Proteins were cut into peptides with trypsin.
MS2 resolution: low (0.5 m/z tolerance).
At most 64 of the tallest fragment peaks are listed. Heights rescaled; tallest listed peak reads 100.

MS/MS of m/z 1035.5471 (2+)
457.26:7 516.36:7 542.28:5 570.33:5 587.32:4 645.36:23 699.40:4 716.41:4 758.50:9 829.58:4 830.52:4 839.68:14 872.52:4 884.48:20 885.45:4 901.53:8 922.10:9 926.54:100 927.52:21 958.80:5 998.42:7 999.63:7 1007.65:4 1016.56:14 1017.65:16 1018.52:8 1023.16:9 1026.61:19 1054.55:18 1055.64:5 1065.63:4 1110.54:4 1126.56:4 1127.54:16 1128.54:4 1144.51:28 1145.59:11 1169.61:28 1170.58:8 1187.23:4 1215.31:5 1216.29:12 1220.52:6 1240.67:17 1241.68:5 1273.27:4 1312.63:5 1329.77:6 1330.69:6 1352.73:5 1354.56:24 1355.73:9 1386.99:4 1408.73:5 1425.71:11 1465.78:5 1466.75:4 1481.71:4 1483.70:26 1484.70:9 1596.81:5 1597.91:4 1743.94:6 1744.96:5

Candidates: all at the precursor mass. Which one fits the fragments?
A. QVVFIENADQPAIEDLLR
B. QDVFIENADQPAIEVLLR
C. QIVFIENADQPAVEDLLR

Choice A, QVVFIENADQPAIEDLLR. Matching the b and y ions to the spectrum gives 22 for A, 0 for B and 3 for C.

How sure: 0.99
Marked peaks:
| m/z | ion |
|---|---|
| 516.36 | y_4 |
| 645.36 | y_5 |
| 758.50 | y_6 |
| 829.58 | y_7 |
| 926.54 | y_8 |
| 1054.55 | y_9 |
| 1169.61 | y_10 |
| 1240.67 | y_11 |
| 1354.56 | y_12 |
| 1483.70 | y_13 |
| 1596.81 | y_14 |
| 1743.94 | y_15 |
| 872.52 | y_15++ |
| 922.10 | y_16++ |
| 587.32 | b_5 |
| 716.41 | b_6 |
| 830.52 | b_7 |
| 901.53 | b_8 |
| 1016.56 | b_9 |
| 1144.51 | b_10 |
| 1312.63 | b_12 |
| 1425.71 | b_13 |
| 1465.78 | y_13-H2O |
| 457.26 | b_4-NH3 |
| 570.33 | b_5-NH3 |
| 699.40 | b_6-NH3 |
| 884.48 | b_8-NH3 |
| 998.42 | b_9-H2O |
| 1126.56 | b_10-H2O |
| 1127.54 | b_10-NH3 |
| 1408.73 | b_13-NH3 |
| 1026.61 | precursor-H2O++ |
| 885.45 | b_8-NH3 isotope |
| 927.52 | y_8 isotope |
| 1055.64 | y_9 isotope |
| 1128.54 | b_10-NH3 isotope |
| 1145.59 | b_10 isotope |
| 1170.58 | y_10 isotope |
| 1355.73 | y_12 isotope |
| 1484.70 | y_13 isotope |
| 1597.91 | y_14 isotope |
| 1744.96 | y_15 isotope |